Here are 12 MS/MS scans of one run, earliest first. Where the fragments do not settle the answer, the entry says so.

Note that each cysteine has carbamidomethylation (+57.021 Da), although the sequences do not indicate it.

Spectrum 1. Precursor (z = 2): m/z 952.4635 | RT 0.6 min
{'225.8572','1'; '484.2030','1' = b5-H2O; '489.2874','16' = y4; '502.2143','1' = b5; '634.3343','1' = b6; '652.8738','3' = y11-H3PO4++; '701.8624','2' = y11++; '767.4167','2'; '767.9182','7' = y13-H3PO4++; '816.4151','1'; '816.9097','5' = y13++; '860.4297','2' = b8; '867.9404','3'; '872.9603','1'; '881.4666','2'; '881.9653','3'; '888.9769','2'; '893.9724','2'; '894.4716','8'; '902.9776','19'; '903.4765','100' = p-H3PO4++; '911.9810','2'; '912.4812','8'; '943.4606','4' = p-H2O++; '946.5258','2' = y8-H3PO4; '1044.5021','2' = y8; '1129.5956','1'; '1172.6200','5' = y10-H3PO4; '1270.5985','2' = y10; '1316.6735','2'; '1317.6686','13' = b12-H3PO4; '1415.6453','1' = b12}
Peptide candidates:
* VGDTEK[+4.0251]PEPER[+6.0201]S[+79.9663]PPNR[+6.0201] [likely, 80%]

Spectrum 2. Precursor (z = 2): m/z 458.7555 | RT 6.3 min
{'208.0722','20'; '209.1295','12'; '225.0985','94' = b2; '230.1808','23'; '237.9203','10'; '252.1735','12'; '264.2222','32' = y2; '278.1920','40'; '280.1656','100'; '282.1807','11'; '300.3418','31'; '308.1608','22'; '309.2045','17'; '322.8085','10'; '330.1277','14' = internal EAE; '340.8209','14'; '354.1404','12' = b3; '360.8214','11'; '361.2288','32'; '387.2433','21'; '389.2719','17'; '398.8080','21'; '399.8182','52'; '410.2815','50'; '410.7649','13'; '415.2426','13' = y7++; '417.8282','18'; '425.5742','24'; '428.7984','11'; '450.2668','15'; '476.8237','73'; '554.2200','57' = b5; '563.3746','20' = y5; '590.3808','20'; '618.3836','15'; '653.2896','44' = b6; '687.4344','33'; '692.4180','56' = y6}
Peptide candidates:
* SHEAEVLK[+4.0251] [confident, 99%]
Mods: a SILAC label on K8
Bond coverage: 5 of 7

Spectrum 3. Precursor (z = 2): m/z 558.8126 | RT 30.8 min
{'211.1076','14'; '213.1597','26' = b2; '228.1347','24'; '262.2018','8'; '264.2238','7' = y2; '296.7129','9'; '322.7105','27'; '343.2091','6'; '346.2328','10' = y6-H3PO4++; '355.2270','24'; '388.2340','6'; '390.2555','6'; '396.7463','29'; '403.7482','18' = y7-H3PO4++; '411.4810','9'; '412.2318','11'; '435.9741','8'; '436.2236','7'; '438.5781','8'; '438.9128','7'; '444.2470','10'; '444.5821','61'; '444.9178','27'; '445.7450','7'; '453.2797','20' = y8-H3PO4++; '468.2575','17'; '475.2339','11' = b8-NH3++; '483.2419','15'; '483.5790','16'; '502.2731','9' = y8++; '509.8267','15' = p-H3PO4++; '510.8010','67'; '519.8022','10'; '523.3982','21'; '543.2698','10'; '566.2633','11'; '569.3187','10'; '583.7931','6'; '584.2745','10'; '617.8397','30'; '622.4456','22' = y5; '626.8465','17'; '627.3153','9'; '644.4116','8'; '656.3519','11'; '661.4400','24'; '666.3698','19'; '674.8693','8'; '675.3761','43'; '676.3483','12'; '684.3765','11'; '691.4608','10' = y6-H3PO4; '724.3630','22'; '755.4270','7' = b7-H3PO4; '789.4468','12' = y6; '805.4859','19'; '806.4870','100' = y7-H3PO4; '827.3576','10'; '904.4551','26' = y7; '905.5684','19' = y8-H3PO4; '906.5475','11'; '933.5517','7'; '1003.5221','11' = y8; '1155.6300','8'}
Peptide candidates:
* IVDS[+79.9663]PEK[+4.0251]LK[+4.0251] [confident, 99%]
Mods: phosphorylation on S4, a SILAC label on K7 and a SILAC label on K9
Bond coverage: 5 of 8

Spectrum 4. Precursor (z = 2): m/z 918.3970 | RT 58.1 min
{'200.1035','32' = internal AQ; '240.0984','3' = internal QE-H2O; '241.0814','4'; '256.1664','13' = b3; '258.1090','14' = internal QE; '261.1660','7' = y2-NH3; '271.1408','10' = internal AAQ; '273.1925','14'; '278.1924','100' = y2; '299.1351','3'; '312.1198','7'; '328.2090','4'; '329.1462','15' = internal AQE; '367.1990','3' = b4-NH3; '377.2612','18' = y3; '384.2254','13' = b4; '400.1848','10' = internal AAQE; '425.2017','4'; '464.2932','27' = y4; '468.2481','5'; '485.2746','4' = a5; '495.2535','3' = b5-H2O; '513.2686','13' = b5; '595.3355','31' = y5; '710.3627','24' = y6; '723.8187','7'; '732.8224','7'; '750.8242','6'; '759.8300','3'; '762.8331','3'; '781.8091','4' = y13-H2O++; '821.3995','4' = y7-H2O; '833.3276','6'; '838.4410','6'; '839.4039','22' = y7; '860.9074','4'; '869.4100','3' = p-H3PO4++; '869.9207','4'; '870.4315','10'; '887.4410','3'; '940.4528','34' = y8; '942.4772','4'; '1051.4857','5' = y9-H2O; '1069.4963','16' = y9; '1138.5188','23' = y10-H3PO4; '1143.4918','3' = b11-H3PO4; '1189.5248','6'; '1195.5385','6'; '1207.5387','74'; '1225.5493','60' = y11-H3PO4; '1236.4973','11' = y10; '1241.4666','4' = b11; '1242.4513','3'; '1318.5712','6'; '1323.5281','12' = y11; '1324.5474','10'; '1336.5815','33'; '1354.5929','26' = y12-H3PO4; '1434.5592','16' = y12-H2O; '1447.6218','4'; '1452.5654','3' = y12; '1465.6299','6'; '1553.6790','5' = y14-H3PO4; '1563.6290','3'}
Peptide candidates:
* LAAQESS[+79.9663]ETEDMSVPR[+6.0201] [confident, 99%]
Mods: phosphorylation on S7 and a heavy SILAC label on R16
Bond coverage: 12 of 15

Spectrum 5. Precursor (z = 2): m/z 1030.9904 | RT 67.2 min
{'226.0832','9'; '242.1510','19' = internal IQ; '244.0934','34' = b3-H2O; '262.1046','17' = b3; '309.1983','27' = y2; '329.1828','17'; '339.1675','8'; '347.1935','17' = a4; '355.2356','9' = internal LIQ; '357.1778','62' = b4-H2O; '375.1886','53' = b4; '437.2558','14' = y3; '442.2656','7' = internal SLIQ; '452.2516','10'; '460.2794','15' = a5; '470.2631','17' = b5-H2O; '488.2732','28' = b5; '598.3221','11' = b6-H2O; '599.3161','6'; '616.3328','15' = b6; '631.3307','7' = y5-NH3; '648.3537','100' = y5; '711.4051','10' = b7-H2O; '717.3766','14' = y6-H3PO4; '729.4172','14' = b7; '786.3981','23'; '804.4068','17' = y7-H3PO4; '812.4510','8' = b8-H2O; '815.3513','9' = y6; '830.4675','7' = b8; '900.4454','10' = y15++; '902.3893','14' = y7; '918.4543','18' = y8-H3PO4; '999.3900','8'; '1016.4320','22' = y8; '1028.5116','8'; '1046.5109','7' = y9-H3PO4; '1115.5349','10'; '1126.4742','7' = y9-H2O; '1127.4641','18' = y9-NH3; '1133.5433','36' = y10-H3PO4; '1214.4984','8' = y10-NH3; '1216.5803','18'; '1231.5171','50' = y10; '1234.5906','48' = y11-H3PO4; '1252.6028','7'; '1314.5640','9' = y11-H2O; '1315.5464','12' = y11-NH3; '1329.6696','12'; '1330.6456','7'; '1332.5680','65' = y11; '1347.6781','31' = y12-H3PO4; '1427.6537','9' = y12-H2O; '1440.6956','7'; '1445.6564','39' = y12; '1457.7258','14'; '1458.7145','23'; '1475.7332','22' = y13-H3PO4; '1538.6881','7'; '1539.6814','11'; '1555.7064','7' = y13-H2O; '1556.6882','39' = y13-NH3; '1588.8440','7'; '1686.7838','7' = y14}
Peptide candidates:
* SSSLIQLTSQNSS[+79.9663]PNQQR[+6.0201] [confident, 99%]
Mods: phosphorylation on S13 and a heavy SILAC label on R18
Bond coverage: 12 of 17

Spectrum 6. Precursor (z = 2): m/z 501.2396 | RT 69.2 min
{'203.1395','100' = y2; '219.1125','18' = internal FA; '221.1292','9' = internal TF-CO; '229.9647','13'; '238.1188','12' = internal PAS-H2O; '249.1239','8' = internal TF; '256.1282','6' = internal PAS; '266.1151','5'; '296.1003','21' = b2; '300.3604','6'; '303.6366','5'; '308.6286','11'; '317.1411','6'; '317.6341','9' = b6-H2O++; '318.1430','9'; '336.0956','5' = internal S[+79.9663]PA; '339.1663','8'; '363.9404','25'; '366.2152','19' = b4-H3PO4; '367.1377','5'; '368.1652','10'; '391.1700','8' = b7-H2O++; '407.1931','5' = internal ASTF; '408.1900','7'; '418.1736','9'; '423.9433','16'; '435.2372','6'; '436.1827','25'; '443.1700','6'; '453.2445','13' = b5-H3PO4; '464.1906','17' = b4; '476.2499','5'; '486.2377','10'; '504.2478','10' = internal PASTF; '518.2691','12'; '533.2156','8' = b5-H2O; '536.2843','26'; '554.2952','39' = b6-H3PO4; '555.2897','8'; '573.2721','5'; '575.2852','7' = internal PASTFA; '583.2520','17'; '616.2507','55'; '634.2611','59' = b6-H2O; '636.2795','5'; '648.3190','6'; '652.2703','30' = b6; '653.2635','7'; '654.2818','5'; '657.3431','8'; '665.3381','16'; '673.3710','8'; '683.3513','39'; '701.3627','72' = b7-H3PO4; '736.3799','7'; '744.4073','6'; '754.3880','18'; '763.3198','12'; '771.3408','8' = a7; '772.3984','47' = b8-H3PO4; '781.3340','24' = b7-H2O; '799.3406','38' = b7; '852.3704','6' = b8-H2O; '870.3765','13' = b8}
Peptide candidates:
* KS[+79.9663]PASTFAL [confident, 99%]
Mods: phosphorylation on S2
Bond coverage: 5 of 8

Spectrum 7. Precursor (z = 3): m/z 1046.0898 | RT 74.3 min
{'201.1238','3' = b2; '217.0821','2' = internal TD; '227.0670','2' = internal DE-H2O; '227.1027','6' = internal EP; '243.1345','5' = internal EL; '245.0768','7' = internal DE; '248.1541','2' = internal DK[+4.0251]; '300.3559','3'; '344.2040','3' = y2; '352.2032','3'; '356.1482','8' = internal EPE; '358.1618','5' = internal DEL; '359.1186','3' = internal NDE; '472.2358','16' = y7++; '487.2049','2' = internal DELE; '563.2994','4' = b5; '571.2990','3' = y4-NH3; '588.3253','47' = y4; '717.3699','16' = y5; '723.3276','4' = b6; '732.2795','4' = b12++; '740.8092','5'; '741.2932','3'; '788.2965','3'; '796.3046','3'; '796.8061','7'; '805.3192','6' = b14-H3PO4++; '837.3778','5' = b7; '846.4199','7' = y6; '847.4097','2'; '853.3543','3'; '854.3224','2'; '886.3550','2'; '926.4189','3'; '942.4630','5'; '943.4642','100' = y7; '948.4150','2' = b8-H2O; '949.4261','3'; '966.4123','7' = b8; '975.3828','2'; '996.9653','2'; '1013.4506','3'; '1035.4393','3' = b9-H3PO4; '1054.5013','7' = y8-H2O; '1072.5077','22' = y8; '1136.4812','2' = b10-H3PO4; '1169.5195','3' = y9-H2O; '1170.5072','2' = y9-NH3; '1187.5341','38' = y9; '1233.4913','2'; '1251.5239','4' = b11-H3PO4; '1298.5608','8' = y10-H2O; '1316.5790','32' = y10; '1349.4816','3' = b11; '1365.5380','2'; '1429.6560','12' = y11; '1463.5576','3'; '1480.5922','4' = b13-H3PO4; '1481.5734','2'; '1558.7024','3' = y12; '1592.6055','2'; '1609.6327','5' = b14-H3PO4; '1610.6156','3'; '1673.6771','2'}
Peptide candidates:
* VTDK[+4.0251]DCNES[+79.9663]TDNDELEDEPEEPFYR[+6.0201] [likely, 80%]
* VTDK[+4.0251]DCNEST[+79.9663]DNDELEDEPEEPFYR[+6.0201] [unlikely, 15%]
The site of the modification is ambiguous.

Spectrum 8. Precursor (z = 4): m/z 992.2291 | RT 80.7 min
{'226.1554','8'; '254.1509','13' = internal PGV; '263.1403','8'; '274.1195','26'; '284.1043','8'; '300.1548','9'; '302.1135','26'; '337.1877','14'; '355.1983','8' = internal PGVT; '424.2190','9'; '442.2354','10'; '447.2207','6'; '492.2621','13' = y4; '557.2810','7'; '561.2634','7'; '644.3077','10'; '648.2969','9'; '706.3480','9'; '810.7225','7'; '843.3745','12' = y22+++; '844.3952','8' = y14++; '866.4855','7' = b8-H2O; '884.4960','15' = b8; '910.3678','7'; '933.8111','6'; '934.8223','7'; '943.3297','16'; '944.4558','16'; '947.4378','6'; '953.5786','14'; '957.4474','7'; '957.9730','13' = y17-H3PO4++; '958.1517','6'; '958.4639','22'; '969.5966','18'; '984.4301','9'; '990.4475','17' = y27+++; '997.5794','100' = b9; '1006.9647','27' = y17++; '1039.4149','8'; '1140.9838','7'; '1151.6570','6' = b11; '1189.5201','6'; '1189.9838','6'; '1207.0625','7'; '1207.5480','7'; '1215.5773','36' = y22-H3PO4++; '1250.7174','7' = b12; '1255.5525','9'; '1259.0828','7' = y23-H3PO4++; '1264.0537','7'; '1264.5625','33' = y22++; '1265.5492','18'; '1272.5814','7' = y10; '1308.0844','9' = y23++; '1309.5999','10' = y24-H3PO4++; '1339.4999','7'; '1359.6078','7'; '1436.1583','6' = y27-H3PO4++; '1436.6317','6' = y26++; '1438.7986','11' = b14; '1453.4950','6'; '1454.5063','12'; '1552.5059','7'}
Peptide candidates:
* TPPR[+6.0201]DLPTIPGVTSPSSDEPPMEASQSHLR[+6.0201]NS[+79.9663]PEDK[+4.0251] [likely, 70%]
* TPPR[+6.0201]DLPTIPGVTSPSSDEPPMEASQS[+79.9663]HLR[+6.0201]NSPEDK[+4.0251] [unlikely, 15%]
* TPPR[+6.0201]DLPTIPGVTSPSSDEPPMEAS[+79.9663]QSHLR[+6.0201]NSPEDK[+4.0251] [unlikely, 5%]
The site of the modification is ambiguous.

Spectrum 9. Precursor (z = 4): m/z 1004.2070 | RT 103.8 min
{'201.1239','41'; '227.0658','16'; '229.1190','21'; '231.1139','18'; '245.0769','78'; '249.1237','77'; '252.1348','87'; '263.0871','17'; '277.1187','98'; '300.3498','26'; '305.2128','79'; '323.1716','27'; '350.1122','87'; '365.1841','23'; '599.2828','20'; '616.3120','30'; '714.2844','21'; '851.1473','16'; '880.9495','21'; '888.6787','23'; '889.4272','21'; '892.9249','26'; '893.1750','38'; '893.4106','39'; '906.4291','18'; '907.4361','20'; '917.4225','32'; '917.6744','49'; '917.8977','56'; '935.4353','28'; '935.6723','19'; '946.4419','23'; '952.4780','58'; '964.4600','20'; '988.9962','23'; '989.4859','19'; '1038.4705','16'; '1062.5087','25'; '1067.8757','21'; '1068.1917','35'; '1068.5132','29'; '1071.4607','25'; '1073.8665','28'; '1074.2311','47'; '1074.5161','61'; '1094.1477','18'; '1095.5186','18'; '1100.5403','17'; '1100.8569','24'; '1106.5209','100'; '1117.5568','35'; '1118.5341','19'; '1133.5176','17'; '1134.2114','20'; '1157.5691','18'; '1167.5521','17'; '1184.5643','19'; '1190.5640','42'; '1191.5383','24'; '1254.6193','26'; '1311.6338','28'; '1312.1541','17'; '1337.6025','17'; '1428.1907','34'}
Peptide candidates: none found

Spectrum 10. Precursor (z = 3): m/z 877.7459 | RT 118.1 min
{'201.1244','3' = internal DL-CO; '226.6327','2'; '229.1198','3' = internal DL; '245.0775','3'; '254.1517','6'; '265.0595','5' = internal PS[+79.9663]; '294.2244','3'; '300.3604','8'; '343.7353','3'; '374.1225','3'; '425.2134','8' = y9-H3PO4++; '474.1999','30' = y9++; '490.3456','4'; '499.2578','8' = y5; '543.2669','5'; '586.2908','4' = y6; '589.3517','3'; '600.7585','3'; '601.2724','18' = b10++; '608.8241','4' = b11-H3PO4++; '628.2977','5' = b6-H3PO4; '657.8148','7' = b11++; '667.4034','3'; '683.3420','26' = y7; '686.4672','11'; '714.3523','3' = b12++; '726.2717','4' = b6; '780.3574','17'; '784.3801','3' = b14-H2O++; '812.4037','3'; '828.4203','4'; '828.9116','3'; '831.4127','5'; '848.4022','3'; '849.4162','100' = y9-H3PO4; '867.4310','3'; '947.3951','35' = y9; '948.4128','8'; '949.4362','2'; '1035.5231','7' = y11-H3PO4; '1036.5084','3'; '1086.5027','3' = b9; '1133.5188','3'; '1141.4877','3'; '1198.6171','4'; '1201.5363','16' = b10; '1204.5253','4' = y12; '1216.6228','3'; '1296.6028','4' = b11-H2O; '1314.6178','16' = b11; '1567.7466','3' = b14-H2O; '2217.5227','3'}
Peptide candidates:
* T[+79.9663]SNTLEK[+4.0251]DLDLLASVPS[+79.9663]PSSSGSR[+6.0201] [unlikely, 35%]
* TS[+79.9663]NTLEK[+4.0251]DLDLLASVPS[+79.9663]PSSSGSR[+6.0201] [unlikely, 35%]
* TSNT[+79.9663]LEK[+4.0251]DLDLLASVPS[+79.9663]PSSSGSR[+6.0201] [unlikely, 15%]
The site of the modification is ambiguous.

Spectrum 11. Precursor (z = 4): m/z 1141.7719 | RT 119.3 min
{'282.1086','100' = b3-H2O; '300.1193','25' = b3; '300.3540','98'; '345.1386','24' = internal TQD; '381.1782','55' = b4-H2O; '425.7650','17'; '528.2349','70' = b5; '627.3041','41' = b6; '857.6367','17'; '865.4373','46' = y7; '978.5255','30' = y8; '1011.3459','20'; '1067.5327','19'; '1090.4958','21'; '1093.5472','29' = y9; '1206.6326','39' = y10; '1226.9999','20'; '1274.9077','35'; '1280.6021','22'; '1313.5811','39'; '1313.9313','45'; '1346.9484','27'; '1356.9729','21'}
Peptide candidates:
* DPSVEVTQDLIDES[+79.9663]EEER[+6.0201]FEEMPETSHLIDLPTCELNK[+4.0251] [unlikely, 25%]
* DPSVEVTQDLIDESEEER[+6.0201]FEEMPETS[+79.9663]HLIDLPTCELNK[+4.0251] [unlikely, 20%]
* DPSVEVTQDLIDESEEER[+6.0201]FEEMPET[+79.9663]SHLIDLPTCELNK[+4.0251] [unlikely, 10%]
The site of the modification is ambiguous.

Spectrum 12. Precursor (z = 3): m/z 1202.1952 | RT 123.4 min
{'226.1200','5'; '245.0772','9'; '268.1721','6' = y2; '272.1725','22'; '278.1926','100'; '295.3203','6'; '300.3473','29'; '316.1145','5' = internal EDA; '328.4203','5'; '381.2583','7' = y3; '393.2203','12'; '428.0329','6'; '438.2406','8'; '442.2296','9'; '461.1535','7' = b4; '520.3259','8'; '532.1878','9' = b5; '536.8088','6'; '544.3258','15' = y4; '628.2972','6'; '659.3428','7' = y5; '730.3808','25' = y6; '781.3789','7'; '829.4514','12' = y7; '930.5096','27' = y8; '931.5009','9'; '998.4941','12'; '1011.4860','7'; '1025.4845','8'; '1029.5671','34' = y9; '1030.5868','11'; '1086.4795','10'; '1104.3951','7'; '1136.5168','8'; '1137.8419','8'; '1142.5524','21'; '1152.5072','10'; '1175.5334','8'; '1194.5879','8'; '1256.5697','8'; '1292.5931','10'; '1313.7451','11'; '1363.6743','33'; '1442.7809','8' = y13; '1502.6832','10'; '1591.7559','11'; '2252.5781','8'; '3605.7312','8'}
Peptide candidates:
* TDEDAVLMDGMTESDTAS[+79.9663]VNENGLVTVADYISR[+6.0201] [unlikely, 35%]
* TDEDAVLMDGMTES[+79.9663]DTASVNENGLVTVADYISR[+6.0201] [unlikely, 25%]
* TDEDAVLMDGMT[+79.9663]ESDTASVNENGLVTVADYISR[+6.0201] [unlikely, 15%]
* TDEDAVLMDGMTESDT[+79.9663]ASVNENGLVTVADYISR[+6.0201] [unlikely, 15%]
The site of the modification is ambiguous.

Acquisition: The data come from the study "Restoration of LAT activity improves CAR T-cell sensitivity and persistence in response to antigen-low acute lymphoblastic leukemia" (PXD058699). Material from Homo sapiens was analysed. Conditions of this sample: strain: Jurkat (CD22BBz CAR clone) co-incubated with NALM6; material: cells; time: 15 min co-incubation; extract: phosphopeptides (TiO2 and Fe-NTA enrichment); fraction: high pH fraction 6. Protein digestion was performed with trypsin. Setup: Q Exactive HF-X, HCD.